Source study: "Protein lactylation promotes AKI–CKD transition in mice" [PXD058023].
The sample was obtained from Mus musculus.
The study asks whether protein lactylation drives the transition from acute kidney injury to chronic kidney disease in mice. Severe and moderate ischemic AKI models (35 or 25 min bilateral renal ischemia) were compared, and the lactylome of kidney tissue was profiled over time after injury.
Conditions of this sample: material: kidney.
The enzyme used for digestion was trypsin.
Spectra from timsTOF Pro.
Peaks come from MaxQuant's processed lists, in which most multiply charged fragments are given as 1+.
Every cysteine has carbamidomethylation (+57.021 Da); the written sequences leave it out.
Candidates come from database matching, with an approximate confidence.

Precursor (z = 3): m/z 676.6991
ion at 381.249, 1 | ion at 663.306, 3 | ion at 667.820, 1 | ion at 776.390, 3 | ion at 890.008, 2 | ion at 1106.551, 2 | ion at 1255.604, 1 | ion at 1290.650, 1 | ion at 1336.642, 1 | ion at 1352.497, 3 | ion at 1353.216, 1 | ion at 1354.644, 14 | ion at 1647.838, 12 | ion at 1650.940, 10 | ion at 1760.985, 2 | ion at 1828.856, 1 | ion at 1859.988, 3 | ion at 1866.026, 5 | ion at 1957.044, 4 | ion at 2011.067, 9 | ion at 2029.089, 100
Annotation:
ion	m/z
y14	1647.838
y16	1859.988
y17	1957.044
b4	381.249
Leading candidate: APLVPHSGSIEK[+86.0368]AEIHEK
Reliability: 30%
Competing matches: APLVPHSGSIEKAEIHEK[+86.0368] - 5%
Neutral mass: 2027.075 Da